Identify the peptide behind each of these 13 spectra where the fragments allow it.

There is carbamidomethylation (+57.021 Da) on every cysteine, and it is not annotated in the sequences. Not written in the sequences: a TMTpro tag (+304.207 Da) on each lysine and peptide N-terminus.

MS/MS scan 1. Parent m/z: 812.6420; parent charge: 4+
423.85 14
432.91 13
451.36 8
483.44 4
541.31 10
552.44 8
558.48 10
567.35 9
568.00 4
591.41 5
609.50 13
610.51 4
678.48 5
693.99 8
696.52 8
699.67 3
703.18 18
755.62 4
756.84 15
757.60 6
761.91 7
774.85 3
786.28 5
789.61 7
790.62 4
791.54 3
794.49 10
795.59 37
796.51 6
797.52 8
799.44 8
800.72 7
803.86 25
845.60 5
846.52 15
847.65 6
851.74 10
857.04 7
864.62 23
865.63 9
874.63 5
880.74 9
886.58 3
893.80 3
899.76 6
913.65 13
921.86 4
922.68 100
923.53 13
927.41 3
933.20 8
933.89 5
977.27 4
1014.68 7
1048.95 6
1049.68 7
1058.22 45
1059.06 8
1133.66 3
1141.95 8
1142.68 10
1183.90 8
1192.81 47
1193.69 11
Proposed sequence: SSSSASQSNHSCTSMPSSPATPASGTK (90%)
Interpreted peaks:
423.85 14 none
432.91 13 y6(2+)
451.36 8 none
483.44 4 none
541.31 10 none
552.44 8 y2
558.48 10 none
567.35 9 y9(2+)
568.00 4 none
591.41 5 y3-H2O
609.50 13 y3
610.51 4 y3 13C
678.48 5 y4-H2O
693.99 8 none
696.52 8 y4
699.67 3 none
703.18 18 y12(2+)
755.62 4 none
756.84 15 none
757.60 6 none
761.91 7 none
774.85 3 none
786.28 5 none
789.61 7 none
790.62 4 none
791.54 3 none
794.49 10 none
795.59 37 none
796.51 6 none
797.52 8 none
799.44 8 none
800.72 7 none
803.86 25 none
845.60 5 none
846.52 15 y6-H2O
847.65 6 y6-H2O 13C
851.74 10 none
857.04 7 b14(2+)
864.62 23 y6
865.63 9 y6 13C
874.63 5 none
880.74 9 none
886.58 3 none
893.80 3 none
899.76 6 none
913.65 13 b15-H2O(2+)
921.86 4 none
922.68 100 b15(2+)
923.53 13 none
927.41 3 none
933.20 8 none
933.89 5 none
977.27 4 none
1014.68 7 b17(2+)
1048.95 6 none
1049.68 7 none
1058.22 45 b18(2+)
1059.06 8 none
1133.66 3 y9
1141.95 8 b20(2+)
1142.68 10 none
1183.90 8 none
1192.81 47 b21(2+)
1193.69 11 none

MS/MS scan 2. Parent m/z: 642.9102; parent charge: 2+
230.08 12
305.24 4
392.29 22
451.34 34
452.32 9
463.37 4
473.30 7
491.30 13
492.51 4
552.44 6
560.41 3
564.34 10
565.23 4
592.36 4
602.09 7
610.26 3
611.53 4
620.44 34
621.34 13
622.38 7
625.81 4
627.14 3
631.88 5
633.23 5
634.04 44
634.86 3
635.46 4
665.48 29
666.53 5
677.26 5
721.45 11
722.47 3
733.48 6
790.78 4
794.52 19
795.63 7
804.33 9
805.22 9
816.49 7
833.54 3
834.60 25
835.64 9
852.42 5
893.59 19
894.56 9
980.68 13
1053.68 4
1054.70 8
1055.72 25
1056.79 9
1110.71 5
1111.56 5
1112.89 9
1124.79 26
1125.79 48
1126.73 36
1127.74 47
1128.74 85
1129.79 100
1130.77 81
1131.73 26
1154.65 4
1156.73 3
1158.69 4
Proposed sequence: FLRLYLR (90%)
Interpreted peaks:
230.08 12 none
305.24 4 none
392.29 22 none
451.34 34 y3
452.32 9 b1
463.37 4 none
473.30 7 none
491.30 13 none
492.51 4 none
552.44 6 none
560.41 3 none
564.34 10 y4
565.23 4 y4 13C
592.36 4 none
602.09 7 none
610.26 3 none
611.53 4 none
620.44 34 none
621.34 13 none
622.38 7 none
625.81 4 none
627.14 3 none
631.88 5 none
633.23 5 none
634.04 44 prec-H2O(2+)
634.86 3 none
635.46 4 none
665.48 29 none
666.53 5 none
677.26 5 none
721.45 11 b3
722.47 3 b3 13C
733.48 6 none
790.78 4 none
794.52 19 none
795.63 7 none
804.33 9 none
805.22 9 none
816.49 7 none
833.54 3 y6
834.60 25 b4
835.64 9 b4 13C
852.42 5 none
893.59 19 none
894.56 9 none
980.68 13 b5-NH3
1053.68 4 none
1054.70 8 none
1055.72 25 none
1056.79 9 none
1110.71 5 b6
1111.56 5 none
1112.89 9 none
1124.79 26 none
1125.79 48 none
1126.73 36 none
1127.74 47 none
1128.74 85 none
1129.79 100 none
1130.77 81 none
1131.73 26 none
1154.65 4 none
1156.73 3 none
1158.69 4 none

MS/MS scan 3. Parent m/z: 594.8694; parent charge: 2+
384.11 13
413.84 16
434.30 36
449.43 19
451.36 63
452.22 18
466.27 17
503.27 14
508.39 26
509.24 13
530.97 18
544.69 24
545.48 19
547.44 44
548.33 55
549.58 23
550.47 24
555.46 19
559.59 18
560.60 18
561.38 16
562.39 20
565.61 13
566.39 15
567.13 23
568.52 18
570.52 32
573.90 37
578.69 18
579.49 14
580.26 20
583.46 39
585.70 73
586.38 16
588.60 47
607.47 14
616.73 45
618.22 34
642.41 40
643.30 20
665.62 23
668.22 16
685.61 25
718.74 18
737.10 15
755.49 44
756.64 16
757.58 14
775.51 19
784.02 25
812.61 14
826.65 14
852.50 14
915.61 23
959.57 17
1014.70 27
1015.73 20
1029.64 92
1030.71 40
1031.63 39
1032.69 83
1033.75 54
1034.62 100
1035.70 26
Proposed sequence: ELPLSAVR (85%)
Interpreted peaks:
384.11 13 none
413.84 16 none
434.30 36 b1
449.43 19 none
451.36 63 none
452.22 18 none
466.27 17 none
503.27 14 none
508.39 26 none
509.24 13 none
530.97 18 none
544.69 24 none
545.48 19 none
547.44 44 b2
548.33 55 none
549.58 23 none
550.47 24 none
555.46 19 none
559.59 18 none
560.60 18 none
561.38 16 none
562.39 20 none
565.61 13 none
566.39 15 none
567.13 23 none
568.52 18 none
570.52 32 none
573.90 37 none
578.69 18 none
579.49 14 none
580.26 20 none
583.46 39 none
585.70 73 prec-H2O(2+)
586.38 16 none
588.60 47 none
607.47 14 none
616.73 45 none
618.22 34 none
642.41 40 y6
643.30 20 y6 13C
665.62 23 none
668.22 16 none
685.61 25 none
718.74 18 none
737.10 15 none
755.49 44 y7
756.64 16 y7 13C
757.58 14 none
775.51 19 none
784.02 25 none
812.61 14 none
826.65 14 none
852.50 14 none
915.61 23 b6
959.57 17 none
1014.70 27 b7
1015.73 20 b7 13C
1029.64 92 none
1030.71 40 none
1031.63 39 none
1032.69 83 none
1033.75 54 none
1034.62 100 none
1035.70 26 none

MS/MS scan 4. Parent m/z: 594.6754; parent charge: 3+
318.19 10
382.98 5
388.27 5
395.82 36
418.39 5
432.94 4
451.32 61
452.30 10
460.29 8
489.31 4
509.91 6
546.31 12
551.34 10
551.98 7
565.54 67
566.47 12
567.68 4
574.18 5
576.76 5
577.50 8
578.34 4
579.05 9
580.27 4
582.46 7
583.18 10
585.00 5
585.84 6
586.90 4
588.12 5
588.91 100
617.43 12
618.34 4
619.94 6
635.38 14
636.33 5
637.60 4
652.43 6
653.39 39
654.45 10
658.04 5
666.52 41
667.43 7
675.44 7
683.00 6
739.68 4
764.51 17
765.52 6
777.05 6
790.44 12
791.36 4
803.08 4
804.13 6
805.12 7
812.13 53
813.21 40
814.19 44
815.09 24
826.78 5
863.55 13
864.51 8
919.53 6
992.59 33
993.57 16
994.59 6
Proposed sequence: LNM(+15.99)VTLHSDK (80%)
Interpreted peaks:
318.19 10 none
382.98 5 none
388.27 5 none
395.82 36 y4(2+)
418.39 5 b1
432.94 4 none
451.32 61 y1
452.30 10 none
460.29 8 none
489.31 4 none
509.91 6 none
546.31 12 none
551.34 10 none
551.98 7 none
565.54 67 b7(2+)
566.47 12 none
567.68 4 none
574.18 5 none
576.76 5 none
577.50 8 none
578.34 4 none
579.05 9 none
580.27 4 none
582.46 7 none
583.18 10 none
585.00 5 none
585.84 6 none
586.90 4 none
588.12 5 none
588.91 100 prec-H2O(3+)
617.43 12 none
618.34 4 none
619.94 6 none
635.38 14 y3-H2O
636.33 5 none
637.60 4 none
652.43 6 none
653.39 39 y3
654.45 10 y3 13C
658.04 5 none
666.52 41 b9(2+)
667.43 7 none
675.44 7 none
683.00 6 y9(2+)
739.68 4 none
764.51 17 none
765.52 6 none
777.05 6 none
790.44 12 y4
791.36 4 y4 13C
803.08 4 none
804.13 6 none
805.12 7 none
812.13 53 none
813.21 40 none
814.19 44 none
815.09 24 none
826.78 5 none
863.55 13 none
864.51 8 none
919.53 6 none
992.59 33 b6
993.57 16 b6 13C
994.59 6 none

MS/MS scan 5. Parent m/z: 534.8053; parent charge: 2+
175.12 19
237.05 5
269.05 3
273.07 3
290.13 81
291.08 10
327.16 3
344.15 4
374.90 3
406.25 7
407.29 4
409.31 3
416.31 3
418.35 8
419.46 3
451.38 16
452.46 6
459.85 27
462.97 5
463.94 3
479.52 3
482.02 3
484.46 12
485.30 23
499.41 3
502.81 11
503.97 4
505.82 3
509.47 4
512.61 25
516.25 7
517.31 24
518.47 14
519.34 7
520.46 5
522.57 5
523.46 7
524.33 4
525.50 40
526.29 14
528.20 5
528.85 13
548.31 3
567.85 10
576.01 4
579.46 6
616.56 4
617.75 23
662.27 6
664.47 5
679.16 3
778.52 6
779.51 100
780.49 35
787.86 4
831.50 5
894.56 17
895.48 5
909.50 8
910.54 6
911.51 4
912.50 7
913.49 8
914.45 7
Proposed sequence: unknown

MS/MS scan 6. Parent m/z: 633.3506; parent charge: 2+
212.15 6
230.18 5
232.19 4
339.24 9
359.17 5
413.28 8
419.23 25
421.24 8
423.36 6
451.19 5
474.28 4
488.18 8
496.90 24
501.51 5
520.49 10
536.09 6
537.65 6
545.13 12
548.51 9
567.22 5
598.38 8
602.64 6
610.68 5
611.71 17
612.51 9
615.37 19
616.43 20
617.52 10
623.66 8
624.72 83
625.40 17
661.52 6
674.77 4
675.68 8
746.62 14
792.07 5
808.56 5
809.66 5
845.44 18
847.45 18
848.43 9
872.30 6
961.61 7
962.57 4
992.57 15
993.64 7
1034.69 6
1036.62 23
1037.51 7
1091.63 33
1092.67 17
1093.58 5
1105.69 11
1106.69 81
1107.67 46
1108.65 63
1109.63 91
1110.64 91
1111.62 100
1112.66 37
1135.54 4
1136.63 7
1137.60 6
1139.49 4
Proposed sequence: NTNPNFVR (75%)
Interpreted peaks:
212.15 6 none
230.18 5 none
232.19 4 none
339.24 9 none
359.17 5 none
413.28 8 none
419.23 25 b1
421.24 8 y3
423.36 6 none
451.19 5 none
474.28 4 none
488.18 8 none
496.90 24 none
501.51 5 none
520.49 10 b2
536.09 6 none
537.65 6 none
545.13 12 none
548.51 9 none
567.22 5 none
598.38 8 none
602.64 6 none
610.68 5 none
611.71 17 none
612.51 9 none
615.37 19 y5-NH3
616.43 20 b3-H2O
617.52 10 b3-H2O 13C
623.66 8 none
624.72 83 prec-H2O(2+)
625.40 17 none
661.52 6 none
674.77 4 none
675.68 8 none
746.62 14 y6
792.07 5 none
808.56 5 none
809.66 5 none
845.44 18 b5
847.45 18 y7
848.43 9 y7 13C
872.30 6 none
961.61 7 none
962.57 4 none
992.57 15 b6
993.64 7 b6 13C
1034.69 6 none
1036.62 23 none
1037.51 7 none
1091.63 33 b7
1092.67 17 b7 13C
1093.58 5 none
1105.69 11 none
1106.69 81 none
1107.67 46 none
1108.65 63 none
1109.63 91 none
1110.64 91 none
1111.62 100 none
1112.66 37 none
1135.54 4 none
1136.63 7 none
1137.60 6 none
1139.49 4 none

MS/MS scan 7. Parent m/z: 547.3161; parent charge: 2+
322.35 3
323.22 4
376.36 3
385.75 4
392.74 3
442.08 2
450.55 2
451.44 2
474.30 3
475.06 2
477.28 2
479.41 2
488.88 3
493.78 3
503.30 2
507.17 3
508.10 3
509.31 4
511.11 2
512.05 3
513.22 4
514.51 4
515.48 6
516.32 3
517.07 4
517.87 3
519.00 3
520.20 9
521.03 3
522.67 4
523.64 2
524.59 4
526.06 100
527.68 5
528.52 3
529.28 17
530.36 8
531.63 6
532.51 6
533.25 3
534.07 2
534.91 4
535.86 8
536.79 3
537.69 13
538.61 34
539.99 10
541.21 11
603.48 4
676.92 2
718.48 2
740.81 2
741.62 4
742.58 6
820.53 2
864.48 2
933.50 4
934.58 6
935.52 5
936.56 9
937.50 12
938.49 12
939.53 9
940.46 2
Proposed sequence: no reliable match

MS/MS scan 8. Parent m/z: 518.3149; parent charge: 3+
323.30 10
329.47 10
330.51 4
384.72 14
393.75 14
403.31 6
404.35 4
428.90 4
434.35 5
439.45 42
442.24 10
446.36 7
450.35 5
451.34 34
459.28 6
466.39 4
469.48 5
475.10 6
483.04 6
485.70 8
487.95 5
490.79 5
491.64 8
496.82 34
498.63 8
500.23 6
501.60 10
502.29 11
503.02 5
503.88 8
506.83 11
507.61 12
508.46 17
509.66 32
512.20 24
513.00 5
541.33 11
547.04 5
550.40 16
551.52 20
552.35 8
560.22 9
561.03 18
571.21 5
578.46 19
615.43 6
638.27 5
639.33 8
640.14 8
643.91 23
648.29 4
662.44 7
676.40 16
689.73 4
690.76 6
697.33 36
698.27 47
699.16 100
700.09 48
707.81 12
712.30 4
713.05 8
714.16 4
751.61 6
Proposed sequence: not identified

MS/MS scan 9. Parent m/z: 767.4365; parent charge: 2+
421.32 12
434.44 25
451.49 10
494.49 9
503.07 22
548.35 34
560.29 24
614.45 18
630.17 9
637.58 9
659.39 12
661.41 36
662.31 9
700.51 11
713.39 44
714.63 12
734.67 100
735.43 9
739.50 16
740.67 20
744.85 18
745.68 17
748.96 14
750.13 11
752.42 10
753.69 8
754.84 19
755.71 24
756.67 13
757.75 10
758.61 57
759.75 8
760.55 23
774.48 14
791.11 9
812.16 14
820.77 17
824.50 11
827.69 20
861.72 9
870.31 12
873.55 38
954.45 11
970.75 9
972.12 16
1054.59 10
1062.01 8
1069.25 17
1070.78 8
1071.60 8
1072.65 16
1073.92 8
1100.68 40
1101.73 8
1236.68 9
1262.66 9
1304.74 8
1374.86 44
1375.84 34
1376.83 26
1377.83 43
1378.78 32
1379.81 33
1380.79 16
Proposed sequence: ENLVISTSNPR (60%)
Interpreted peaks:
421.32 12 none
434.44 25 b1
451.49 10 none
494.49 9 none
503.07 22 none
548.35 34 b2
560.29 24 none
614.45 18 none
630.17 9 none
637.58 9 none
659.39 12 none
661.41 36 y6 or b3
662.31 9 none
700.51 11 none
713.39 44 none
714.63 12 none
734.67 100 none
735.43 9 none
739.50 16 none
740.67 20 none
744.85 18 none
745.68 17 none
748.96 14 none
750.13 11 none
752.42 10 none
753.69 8 none
754.84 19 none
755.71 24 none
756.67 13 none
757.75 10 none
758.61 57 prec-H2O(2+)
759.75 8 none
760.55 23 b4
774.48 14 y7
791.11 9 none
812.16 14 none
820.77 17 none
824.50 11 none
827.69 20 none
861.72 9 none
870.31 12 none
873.55 38 y8
954.45 11 none
970.75 9 none
972.12 16 none
1054.59 10 none
1062.01 8 none
1069.25 17 none
1070.78 8 none
1071.60 8 none
1072.65 16 none
1073.92 8 none
1100.68 40 y10
1101.73 8 y10 13C
1236.68 9 none
1262.66 9 b9
1304.74 8 none
1374.86 44 none
1375.84 34 none
1376.83 26 none
1377.83 43 none
1378.78 32 none
1379.81 33 none
1380.79 16 none

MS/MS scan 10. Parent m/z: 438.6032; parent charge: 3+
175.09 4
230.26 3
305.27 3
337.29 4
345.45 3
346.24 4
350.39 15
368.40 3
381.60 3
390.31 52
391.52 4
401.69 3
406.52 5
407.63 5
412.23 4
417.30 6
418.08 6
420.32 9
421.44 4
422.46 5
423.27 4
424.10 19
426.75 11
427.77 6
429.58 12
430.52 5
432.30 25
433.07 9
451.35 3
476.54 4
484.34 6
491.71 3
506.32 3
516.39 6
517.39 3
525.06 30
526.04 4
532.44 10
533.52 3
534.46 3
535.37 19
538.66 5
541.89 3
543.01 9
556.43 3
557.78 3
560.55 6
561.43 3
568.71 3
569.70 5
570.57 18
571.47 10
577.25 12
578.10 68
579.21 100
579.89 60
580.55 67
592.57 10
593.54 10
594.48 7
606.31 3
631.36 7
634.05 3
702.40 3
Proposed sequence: no peptide assigned

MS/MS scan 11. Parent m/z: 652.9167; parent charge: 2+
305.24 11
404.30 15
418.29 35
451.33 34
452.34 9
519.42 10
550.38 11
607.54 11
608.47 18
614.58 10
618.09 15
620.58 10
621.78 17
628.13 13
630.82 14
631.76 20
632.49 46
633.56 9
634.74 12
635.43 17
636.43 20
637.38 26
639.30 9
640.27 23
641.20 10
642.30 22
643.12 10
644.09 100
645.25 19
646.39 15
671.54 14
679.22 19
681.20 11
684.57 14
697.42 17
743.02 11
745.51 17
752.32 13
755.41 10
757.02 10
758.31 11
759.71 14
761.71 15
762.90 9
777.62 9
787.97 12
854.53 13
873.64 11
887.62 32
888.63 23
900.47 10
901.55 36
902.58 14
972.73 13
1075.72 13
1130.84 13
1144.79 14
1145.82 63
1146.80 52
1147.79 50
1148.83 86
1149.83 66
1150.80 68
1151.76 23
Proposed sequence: LTLLQVASR (80%)
Interpreted peaks:
305.24 11 none
404.30 15 none
418.29 35 b1
451.33 34 none
452.34 9 none
519.42 10 b2
550.38 11 none
607.54 11 none
608.47 18 none
614.58 10 b3-H2O
618.09 15 none
620.58 10 none
621.78 17 none
628.13 13 none
630.82 14 none
631.76 20 none
632.49 46 b3
633.56 9 b3 13C
634.74 12 none
635.43 17 none
636.43 20 none
637.38 26 none
639.30 9 none
640.27 23 none
641.20 10 none
642.30 22 none
643.12 10 none
644.09 100 prec-H2O(2+)
645.25 19 none
646.39 15 none
671.54 14 none
679.22 19 none
681.20 11 none
684.57 14 none
697.42 17 none
743.02 11 none
745.51 17 b4
752.32 13 none
755.41 10 none
757.02 10 none
758.31 11 none
759.71 14 none
761.71 15 none
762.90 9 none
777.62 9 none
787.97 12 none
854.53 13 none
873.64 11 b5
887.62 32 y8
888.63 23 y8 13C
900.47 10 none
901.55 36 none
902.58 14 none
972.73 13 b6
1075.72 13 none
1130.84 13 b8
1144.79 14 none
1145.82 63 none
1146.80 52 none
1147.79 50 none
1148.83 86 none
1149.83 66 none
1150.80 68 none
1151.76 23 none

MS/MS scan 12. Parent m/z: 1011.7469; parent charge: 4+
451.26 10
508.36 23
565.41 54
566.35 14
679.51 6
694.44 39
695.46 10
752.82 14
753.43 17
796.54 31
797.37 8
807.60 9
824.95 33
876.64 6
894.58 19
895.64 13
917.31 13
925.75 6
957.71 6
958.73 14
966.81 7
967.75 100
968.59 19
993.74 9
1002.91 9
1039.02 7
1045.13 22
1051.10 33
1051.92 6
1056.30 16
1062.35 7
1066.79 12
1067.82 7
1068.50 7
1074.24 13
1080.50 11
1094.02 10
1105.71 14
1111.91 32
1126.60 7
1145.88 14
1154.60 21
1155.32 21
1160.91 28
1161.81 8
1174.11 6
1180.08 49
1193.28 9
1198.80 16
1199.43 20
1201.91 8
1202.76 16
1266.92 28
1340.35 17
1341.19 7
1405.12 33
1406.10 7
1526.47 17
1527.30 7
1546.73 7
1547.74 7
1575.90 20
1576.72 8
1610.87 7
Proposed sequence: no confident match

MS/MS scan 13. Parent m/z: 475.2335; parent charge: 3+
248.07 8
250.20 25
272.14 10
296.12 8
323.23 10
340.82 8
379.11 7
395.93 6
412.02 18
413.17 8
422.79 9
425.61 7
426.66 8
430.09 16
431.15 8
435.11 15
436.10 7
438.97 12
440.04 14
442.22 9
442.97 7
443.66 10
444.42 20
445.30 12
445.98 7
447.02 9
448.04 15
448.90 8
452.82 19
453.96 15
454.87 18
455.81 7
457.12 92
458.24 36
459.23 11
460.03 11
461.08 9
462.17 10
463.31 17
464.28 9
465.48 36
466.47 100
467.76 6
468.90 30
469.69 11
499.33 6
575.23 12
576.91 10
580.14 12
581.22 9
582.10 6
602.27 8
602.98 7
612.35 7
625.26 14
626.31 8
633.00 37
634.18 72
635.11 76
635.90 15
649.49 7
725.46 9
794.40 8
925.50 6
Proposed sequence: unknown

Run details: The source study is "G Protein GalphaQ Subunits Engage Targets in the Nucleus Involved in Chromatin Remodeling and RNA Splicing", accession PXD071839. This one is from Homo sapiens. Proximity labeling screen to identify signaling partners of the G protein alpha subunit Galphaq in HEK293A cells using TurboID fused to wild-type or constitutively active (Q209L) Galphaq, with a plasma membrane-targeted TurboID-CaaX as a non-specific control, each in triplicate. Biotinylated proteins were captured by streptavidin and quantified by TMT10plex multiplexed LC-MS/MS. The digesting enzyme was trypsin. Note that the data were acquired on Orbitrap Fusion with CID fragmentation. Fragment tolerance: 0.5 m/z.